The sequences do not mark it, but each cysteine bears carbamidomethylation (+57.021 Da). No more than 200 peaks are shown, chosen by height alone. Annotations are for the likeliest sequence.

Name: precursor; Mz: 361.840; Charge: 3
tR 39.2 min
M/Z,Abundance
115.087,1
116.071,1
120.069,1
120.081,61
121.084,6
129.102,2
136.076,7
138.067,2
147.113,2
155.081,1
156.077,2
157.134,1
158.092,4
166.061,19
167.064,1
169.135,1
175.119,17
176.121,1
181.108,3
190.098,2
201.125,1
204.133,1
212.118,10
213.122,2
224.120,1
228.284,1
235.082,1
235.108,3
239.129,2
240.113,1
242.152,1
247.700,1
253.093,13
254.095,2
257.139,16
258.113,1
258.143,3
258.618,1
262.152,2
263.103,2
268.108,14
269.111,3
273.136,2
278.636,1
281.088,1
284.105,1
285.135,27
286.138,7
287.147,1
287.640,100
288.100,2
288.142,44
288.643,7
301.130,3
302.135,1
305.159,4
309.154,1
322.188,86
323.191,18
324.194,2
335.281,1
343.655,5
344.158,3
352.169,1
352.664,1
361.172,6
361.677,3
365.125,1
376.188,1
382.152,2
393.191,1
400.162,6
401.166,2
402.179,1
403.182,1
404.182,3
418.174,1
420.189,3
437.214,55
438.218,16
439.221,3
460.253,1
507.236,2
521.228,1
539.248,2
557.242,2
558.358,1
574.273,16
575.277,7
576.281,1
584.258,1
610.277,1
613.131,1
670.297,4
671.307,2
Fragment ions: {"136.076": "immonium Y", "158.092": "y1-NH3+", "175.119": "y1+", "176.121": "y1+ 13C", "262.152": "y2+", "393.191": "y3+", "404.182": "y6++", "507.236": "y4+", "670.297": "y5+", "671.307": "y5+ 13C"}
Proposed sequence: LYHYNMSR 0.90
Calculated mass: 1082.4967 Da | Share of listed intensity explained: 6% | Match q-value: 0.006 | Protein: Alcohol dehydrogenase (101745470, A0A8R2AH85) | Position in protein: 113-120 | Organism: Bombyx mori

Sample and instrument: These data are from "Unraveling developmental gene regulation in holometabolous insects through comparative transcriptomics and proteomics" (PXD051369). The specimen is from Bombyx mori. Conditions of this sample: material: whole animal; time: egg, freshly laid (white); stage: egg. enzyme=trypsin. Spectra were acquired by HCD fragmentation; the instrument was Orbitrap Exploris 480.